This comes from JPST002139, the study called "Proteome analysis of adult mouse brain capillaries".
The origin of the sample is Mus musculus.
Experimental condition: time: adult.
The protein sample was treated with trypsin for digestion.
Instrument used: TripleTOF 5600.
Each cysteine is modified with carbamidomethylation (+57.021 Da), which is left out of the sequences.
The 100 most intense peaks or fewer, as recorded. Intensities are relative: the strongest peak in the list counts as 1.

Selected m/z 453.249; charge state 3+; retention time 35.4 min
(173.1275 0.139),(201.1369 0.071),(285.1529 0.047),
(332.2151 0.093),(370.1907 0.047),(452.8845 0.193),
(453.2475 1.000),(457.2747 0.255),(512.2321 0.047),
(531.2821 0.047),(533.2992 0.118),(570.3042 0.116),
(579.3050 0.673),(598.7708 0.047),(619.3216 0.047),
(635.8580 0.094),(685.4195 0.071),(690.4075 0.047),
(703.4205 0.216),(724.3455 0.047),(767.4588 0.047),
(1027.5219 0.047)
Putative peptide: SLEDPLGINSGKK, probability 90%
Mods: none
Molecular formula: C58H100N16O21
Theoretical neutral mass: 1356.7249 Da
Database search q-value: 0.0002
Taxon: Mus musculus
Precursor neutral mass: 1356.725 Da
Fragment assignments:
ion	m/z
parent³⁺	453.2475
y11²⁺	579.3050
y9²⁺	457.2747
y7	703.4205
a2	173.1275
y5	533.2992
y11-H2O²⁺	570.3042
y12²⁺	635.8580
internal-GIN	285.1529